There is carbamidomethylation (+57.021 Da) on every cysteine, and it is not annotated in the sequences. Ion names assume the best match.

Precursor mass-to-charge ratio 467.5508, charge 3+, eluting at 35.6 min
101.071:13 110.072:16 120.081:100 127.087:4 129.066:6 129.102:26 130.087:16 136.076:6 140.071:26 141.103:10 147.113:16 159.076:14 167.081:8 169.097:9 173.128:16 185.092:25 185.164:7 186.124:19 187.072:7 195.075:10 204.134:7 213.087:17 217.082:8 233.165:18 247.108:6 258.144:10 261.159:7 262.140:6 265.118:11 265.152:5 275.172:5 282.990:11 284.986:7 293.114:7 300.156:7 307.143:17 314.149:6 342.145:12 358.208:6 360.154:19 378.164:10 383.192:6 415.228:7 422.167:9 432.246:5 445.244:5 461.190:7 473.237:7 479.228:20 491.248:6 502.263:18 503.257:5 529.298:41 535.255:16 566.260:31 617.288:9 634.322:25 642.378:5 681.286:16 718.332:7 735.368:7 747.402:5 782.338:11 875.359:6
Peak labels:
* 147.113 = y1 +K
* 275.172 = y2 +Q
* 479.228 = y4 +GM[+15.9949]
* 566.260 = y5 +S
* 681.286 = y6 +D
* 782.338 = y7 +T
* 378.164 = b3 +ETF
* 491.248 = b4 +L
* 129.102 = y1-H2O
* 130.087 = y1-NH3
* 258.144 = y2-NH3
* 358.208 = y3-CH4SO
* 415.228 = y4-CH4SO
* 502.263 = y5-CH4SO
* 617.288 = y6-CH4SO
* 718.332 = y7-CH4SO
* 213.087 = b2-H2O
* 360.154 = b3-H2O
* 473.237 = b4-H2O
* 101.071 = immonium Q
* 120.081 = immonium F
Putative IDs: {"ETFLQTDSGM[+15.9949]QK": "99%"}
Mods: oxidation on M10
Monoisotopic mass: 1399.6289 Da
Explained intensity: 45%
Measured neutral mass: 1399.631 Da
Residues whose order the peaks leave open: E1-F3, G9-M10

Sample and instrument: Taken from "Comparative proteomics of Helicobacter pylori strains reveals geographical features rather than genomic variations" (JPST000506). Digestion enzyme: trypsin.